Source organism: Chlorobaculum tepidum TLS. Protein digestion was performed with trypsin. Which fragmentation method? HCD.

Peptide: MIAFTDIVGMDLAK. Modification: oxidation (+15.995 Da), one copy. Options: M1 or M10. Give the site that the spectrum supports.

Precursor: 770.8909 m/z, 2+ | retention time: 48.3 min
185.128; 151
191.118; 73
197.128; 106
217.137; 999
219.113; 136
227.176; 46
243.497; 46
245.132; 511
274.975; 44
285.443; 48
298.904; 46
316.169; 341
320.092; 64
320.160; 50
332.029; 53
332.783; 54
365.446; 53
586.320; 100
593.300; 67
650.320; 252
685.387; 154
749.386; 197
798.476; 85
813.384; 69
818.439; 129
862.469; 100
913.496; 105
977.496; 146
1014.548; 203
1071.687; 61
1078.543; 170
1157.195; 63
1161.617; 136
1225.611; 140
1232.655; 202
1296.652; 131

The ion evidence from b2 at 245.132, b3 at 316.169 and y6 at 650.320 matches a modified M10 and not a modification on M1. The modification is assigned to M10: MIAFTDIVGM(ox)DLAK.

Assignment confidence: high, 99%
Peak assignments: a2 217.137, b2 245.132, b3 316.169, y6 650.320, y10-CH4SO 1014.548, y12-CH4SO 1232.655, y7 749.386, y10 1078.543, y7-CH4SO 685.387, int IA 185.128, y9 977.496, y11 1225.611, int AF 219.113, y11-CH4SO 1161.617, y12 1296.652, y9-CH4SO 913.496, y6-CH4SO 586.320, y8 862.469, y8-CH4SO 798.476, int AF-CO 191.118, y5 593.300, int GM(ox)D 320.092, int AFT 320.160